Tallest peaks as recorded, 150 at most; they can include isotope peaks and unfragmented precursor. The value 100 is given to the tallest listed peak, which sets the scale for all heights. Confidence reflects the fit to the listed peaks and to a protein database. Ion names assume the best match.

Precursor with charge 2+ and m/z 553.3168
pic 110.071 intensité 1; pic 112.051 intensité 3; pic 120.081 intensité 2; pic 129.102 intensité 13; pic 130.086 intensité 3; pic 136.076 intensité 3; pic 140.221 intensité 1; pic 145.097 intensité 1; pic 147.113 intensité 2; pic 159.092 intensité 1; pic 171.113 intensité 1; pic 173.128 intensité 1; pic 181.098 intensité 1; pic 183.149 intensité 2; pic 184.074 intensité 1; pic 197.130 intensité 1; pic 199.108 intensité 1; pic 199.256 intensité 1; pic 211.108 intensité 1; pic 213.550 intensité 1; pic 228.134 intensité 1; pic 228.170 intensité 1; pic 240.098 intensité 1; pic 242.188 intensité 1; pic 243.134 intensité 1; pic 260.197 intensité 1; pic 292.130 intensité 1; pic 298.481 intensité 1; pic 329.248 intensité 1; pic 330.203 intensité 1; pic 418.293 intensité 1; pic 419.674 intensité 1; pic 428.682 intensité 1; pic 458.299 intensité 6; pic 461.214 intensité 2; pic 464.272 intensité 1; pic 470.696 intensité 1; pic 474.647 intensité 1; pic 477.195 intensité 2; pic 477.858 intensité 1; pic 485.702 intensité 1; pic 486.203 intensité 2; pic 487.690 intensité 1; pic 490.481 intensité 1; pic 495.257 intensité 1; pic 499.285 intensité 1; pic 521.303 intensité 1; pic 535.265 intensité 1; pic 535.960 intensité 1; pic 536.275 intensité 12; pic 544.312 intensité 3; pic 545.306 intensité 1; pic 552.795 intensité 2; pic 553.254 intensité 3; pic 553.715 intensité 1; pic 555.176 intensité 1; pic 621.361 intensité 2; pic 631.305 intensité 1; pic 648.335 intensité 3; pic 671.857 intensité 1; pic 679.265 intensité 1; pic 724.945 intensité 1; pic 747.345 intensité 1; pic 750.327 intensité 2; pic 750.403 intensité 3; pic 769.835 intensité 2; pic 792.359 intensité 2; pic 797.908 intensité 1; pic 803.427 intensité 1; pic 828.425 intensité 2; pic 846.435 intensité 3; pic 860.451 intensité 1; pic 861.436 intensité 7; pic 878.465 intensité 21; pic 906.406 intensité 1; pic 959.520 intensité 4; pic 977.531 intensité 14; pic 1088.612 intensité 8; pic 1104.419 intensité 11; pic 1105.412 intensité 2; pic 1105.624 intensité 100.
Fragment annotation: 147.113 (y1); 260.197 (y2); 458.299 (y4); 621.361 (y5); 750.403 (y6); 878.465 (y7); 977.531 (y8); 228.170 (b2); 648.335 (b5); 846.435 (b7); 959.520 (b8); 129.102 (y1-H2O); 130.086 (y1-NH3); 242.188 (y2-H2O); 860.451 (y7-H2O); 861.436 (y7-NH3); 631.305 (b5-NH3); 828.425 (b7-H2O); 544.312 (p-H2O++); 1105.624 (p); 136.076 (Imm-Y)
Candidate sequences:
* KVQEYPTLK	99%
Formula: C51H84N12O15
Share of listed intensity explained: 68%
From protein: E3 ubiquitin-protein transferase MAEA (MAEA, Q7L5Y9)
Location: 15-23
Residues whose order the peaks leave open: P6-T7

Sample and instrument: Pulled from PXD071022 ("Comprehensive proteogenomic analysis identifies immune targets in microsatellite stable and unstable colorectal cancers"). Source species: Homo sapiens. Sample conditions: material: primary tumor tissue (colon); clinical group: gastrointestinal stromal tumor; extract: HLA class I peptides (W6/32 immunoprecipitation). Data were acquired on peptides that had not been treated with a protease. Acquired on Orbitrap Ascend.